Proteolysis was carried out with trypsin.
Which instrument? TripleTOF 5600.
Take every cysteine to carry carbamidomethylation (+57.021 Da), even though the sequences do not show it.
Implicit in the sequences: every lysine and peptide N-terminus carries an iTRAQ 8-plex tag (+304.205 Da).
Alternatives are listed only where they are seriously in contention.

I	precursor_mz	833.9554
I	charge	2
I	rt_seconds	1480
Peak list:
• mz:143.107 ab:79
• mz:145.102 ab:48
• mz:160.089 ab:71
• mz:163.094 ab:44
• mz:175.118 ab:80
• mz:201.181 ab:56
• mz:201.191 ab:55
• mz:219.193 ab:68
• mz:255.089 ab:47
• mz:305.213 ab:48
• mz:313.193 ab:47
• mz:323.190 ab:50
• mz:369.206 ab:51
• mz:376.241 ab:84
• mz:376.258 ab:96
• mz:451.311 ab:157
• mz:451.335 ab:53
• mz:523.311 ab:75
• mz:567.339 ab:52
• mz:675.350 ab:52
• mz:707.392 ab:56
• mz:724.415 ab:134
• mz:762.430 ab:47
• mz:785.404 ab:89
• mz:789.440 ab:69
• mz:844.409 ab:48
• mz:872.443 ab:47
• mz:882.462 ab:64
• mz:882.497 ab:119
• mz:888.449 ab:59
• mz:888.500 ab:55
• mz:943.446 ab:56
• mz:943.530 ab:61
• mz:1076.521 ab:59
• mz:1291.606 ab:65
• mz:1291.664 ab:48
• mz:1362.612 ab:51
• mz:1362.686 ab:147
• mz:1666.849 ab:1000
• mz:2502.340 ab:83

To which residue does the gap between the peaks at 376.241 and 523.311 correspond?
Measured gap 147.070 versus residue mass 147.068: a match to phenylalanine (F).

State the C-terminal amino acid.
That is arginine (R).

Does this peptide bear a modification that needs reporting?
No, none to report.

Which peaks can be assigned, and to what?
{"y1": 175.118, "intact tag": 305.213, "b1": 376.241, "b2": 523.311, "y6-17": 707.392, "y6": 724.415, "b4": 785.404, "b5": 872.443, "y8": 882.462, "y11": 1291.664}

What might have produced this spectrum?
AFFDSAPPLQNR
Assignment confidence: high
Other contenders: none found

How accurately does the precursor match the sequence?
The theoretical value, m/z 833.9464, yields a relative error of +10.8 ppm.

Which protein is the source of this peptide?
DNA/pantothenate metabolism flavoprotein C-terminal domain-containing protein (Ahy_B03g065876, A0A445A2K1), residues 20 to 31.